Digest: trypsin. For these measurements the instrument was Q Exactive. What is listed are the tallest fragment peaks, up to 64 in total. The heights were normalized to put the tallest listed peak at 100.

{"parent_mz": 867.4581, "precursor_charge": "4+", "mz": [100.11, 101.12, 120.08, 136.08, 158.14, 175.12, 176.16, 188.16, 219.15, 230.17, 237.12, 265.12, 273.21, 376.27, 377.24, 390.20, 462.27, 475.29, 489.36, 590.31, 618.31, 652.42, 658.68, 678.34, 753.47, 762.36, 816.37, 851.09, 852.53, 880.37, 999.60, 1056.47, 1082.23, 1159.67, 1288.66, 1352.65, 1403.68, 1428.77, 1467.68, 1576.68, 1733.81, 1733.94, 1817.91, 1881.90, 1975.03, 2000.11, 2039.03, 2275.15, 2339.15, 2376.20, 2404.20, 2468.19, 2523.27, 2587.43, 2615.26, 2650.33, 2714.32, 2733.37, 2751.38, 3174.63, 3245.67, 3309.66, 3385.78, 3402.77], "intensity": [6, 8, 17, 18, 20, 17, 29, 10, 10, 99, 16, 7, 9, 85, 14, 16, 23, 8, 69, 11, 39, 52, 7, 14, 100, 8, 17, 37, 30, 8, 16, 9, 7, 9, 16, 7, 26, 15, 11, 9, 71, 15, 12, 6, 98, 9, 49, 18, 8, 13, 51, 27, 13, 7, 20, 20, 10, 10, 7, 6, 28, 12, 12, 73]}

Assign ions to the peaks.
{"376.27": "y1", "489.36": "y2", "652.42": "y3", "753.47": "y4", "377.24": "y4++", "852.53": "y5", "999.60": "y6", "1428.77": "y9", "2000.11": "y12", "2587.43": "y15", "390.20": "b1", "618.31": "b3", "880.37": "b5", "1352.65": "b7", "1467.68": "b8", "2039.03": "b11", "2339.15": "b13", "2468.19": "b14", "2615.26": "b15", "2714.32": "b16", "816.37": "b5-CH4SO", "1288.66": "b7-CH4SO", "1403.68": "b8-CH4SO", "1975.03": "b11-CH4SO", "2275.15": "b13-CH4SO", "2404.20": "b14-CH4SO", "2650.33": "b16-CH4SO", "2751.38": "b17-CH4SO", "475.29": "a2", "590.31": "a3", "237.12": "int TY-CO", "265.12": "int TY", "120.08": "F immonium", "136.08": "Y immonium", "230.17": "tag ion"}

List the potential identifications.
[+229.1629]-C[+57.0215]IDM[+15.9949]DK[+229.1629]DDK[+229.1629]VDWNEFVTYLK[+229.1629]
Confidence: confident

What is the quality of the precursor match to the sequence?
The theoretical value, m/z 867.4566, yields a relative error of +1.8 ppm.

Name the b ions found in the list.
b1, b3, b5, b7, b8, b11, b13, b14, b15 and b16.

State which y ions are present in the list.
y1, y2, y3, y4, y5, y6, y9, y12 and y15.